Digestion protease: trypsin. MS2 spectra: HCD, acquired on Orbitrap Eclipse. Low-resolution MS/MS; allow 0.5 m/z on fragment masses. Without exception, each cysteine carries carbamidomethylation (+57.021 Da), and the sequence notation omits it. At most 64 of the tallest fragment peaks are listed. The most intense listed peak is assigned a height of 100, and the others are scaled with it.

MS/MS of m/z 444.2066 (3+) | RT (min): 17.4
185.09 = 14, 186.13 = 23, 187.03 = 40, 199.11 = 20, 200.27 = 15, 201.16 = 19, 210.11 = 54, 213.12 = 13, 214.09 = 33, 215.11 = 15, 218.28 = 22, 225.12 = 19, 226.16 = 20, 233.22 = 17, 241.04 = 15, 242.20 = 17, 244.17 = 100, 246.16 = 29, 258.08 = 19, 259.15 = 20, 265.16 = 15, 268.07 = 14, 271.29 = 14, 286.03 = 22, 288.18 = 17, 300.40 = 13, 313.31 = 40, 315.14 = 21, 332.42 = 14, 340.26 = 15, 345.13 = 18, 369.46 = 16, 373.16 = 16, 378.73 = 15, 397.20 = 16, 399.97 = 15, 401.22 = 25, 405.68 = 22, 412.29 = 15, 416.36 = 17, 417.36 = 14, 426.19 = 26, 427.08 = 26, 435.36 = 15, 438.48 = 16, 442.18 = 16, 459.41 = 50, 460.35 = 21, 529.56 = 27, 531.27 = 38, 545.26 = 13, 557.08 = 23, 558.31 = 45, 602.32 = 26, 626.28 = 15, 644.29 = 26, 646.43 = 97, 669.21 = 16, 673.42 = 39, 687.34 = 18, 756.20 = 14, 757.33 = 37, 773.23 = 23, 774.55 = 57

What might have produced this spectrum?
DSHGCSEVNVVK 0.99

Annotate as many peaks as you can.
185.09 b2-H2O
199.11 b4(2+)
246.16 y2
340.26 b3
345.13 y3
397.20 b4
438.48 precursor-H2O(3+)
459.41 y4
557.08 b5
558.31 y5
644.29 b6
687.34 y6
773.23 b7
774.55 y7

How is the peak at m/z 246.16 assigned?
At m/z 246.16 the ion is y2, which denotes the last 2 residues (VK), charge 1+.